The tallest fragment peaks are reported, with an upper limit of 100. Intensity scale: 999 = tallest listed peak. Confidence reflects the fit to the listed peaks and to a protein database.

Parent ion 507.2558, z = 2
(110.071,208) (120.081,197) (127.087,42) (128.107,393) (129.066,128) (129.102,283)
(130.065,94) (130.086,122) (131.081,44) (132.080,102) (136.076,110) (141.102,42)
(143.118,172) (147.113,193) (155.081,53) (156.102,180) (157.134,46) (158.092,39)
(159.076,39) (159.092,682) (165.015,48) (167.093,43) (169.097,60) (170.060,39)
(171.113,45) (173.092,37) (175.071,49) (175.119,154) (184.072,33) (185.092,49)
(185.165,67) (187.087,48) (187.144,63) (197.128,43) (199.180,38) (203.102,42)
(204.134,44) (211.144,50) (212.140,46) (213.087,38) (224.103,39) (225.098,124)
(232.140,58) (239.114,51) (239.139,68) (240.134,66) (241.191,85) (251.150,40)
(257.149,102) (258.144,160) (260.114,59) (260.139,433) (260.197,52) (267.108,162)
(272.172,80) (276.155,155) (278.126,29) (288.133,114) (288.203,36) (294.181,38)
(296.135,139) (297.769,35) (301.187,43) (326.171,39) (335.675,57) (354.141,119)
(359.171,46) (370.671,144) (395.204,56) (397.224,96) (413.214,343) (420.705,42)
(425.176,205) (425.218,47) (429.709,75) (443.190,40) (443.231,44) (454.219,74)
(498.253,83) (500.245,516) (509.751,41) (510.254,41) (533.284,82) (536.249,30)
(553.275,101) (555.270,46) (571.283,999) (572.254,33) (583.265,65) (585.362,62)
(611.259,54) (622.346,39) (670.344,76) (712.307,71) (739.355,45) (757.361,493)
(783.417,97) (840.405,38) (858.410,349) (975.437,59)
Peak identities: 110.071 Imm-H, 128.107 a1, 129.102 y1-H2O, 130.086 y1-NH3, 131.081 internal AS-CO, 147.113 y1, 156.102 b1, 159.076 internal AS, 159.092 Imm-W, 225.098 internal SH, 239.114 internal HE-CO, 239.139 b2-H2O, 257.149 b2, 258.144 y2-H2O, 260.139 internal TW-CO, 267.108 internal HE, 276.155 y2, 278.126 internal ASH-H2O, 288.133 internal TW, 296.135 internal ASH, 354.141 internal SHE, 359.171 internal TWA, 370.671 y6-NH3^2, 395.204 y3-H2O, 413.214 y3, 420.705 y7-H2O^2, 425.176 internal ASHE, 425.218 b3-H2O, 429.709 y7^2, 443.231 b3, 498.253 parent-H2O^2, 500.245 y4, 553.275 y5-H2O, 571.283 y5, 739.355 y6-H2O, 757.361 y6, 840.405 y7-H2O, 858.410 y7
Putative peptide: (+42.01)-LTWASHEK
Assignment confidence: secure
Modifications: acetylation on the N-terminus; Molecular formula: C46H68N12O14; Backbone bonds with an ion: 7 of 7; Taxon: Homo sapiens; Measured neutral mass: 1012.497 Da; Residues the ladder does not order: none

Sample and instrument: Sample organism: Homo sapiens. Recorded for this sample: clinical group: histologically normal; time: adult; material: platelets; extract: SDS-PAGE gel protein fractionation; method: gel fractionation, LTQ Orbitrap Elite; fraction: 22. The digest was prepared with trypsin. The experiment used HCD for fragmentation.